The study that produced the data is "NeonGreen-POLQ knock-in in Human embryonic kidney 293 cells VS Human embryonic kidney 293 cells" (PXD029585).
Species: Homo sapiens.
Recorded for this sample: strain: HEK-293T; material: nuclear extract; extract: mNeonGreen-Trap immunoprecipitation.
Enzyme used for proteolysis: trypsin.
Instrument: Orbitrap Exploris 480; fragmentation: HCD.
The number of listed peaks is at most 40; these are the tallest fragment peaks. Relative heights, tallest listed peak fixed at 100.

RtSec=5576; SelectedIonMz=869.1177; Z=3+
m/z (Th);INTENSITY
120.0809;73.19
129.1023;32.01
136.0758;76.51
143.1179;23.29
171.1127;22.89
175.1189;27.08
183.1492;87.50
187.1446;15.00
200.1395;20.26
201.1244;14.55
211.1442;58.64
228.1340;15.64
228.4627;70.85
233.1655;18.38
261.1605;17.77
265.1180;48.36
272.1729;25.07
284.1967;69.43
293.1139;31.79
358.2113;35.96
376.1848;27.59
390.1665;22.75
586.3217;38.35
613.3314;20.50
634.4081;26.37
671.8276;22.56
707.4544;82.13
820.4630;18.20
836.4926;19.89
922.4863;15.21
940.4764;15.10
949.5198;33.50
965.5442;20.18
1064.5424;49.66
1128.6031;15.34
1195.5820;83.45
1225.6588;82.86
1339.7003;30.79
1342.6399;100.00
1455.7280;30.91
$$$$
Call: YEPIFLDIFQNPYEEPPKLPR
ID confidence: secure, 99%
Mods: none; Chemical formula: C125H181N27O34; Monoisotopic mass: 2604.3264 Da; Bond coverage: 10 of 20; Source protein: Retinoblastoma-like protein 1 (RBL1, P28749); Location: 139-159; Neutral mass: 2604.331 Da; Order not shown by the fragments: Y1-E2, I4-Q10, P16-L19
Assigned peaks: Imm-F at 120.0809; Imm-Y at 136.0758; y_1 at 175.1189; a_2 at 265.1180; y_2 at 272.1729; b_2 at 293.1139; internal PIF at 358.2113; internal FLD at 376.1848; b_3 at 390.1665; internal PIFLD at 586.3217; y_10++ at 613.3314; y_6 at 707.4544; y_7 at 836.4926; y_8 at 965.5442; y_9 at 1128.6031; y_10 at 1225.6588; y_11 at 1339.7003